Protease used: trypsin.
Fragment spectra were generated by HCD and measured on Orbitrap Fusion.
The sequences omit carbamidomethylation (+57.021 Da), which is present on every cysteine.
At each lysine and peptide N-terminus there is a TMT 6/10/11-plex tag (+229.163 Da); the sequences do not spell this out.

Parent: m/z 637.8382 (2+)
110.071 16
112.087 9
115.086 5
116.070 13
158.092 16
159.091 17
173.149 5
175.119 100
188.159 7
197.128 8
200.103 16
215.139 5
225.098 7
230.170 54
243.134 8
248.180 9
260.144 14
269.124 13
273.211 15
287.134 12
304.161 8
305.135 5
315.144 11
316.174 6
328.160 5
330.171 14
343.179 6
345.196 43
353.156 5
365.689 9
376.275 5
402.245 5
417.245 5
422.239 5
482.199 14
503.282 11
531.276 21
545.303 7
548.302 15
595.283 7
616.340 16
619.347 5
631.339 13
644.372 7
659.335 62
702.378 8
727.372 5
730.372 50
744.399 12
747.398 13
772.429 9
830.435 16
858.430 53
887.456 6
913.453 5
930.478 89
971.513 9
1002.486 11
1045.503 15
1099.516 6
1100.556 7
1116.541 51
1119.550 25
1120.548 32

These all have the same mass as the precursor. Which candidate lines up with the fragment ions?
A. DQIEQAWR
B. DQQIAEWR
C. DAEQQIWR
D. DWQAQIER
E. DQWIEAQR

It's D: DWQAQIER. Per candidate, the matched b and y ions number 4 for A, 4 for B, 4 for C, 14 for D and 7 for E.

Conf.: 99%
Interpreted peaks:
- R-NH3 immonium, 112.087
- y1-NH3, 158.092
- W immonium, 159.091
- y1, 175.119
- internal-QA, 200.103
- internal-IE-CO, 215.139
- intact tag, 230.170
- internal-IE, 243.134
- y2-NH3, 287.134
- y2, 304.161
- internal-WQ, 315.144
- internal-QAQ, 328.160
- b1, 345.196
- y3, 417.245
- a2, 503.282
- b2, 531.276
- y4, 545.303
- y5, 616.340
- a3, 631.339
- b3, 659.335
- a4, 702.378
- y6-NH3, 727.372
- b4, 730.372
- y6, 744.399
- a5, 830.435
- b5, 858.430
- y7-NH3, 913.453
- y7, 930.478
- b6, 971.513
- b7, 1100.556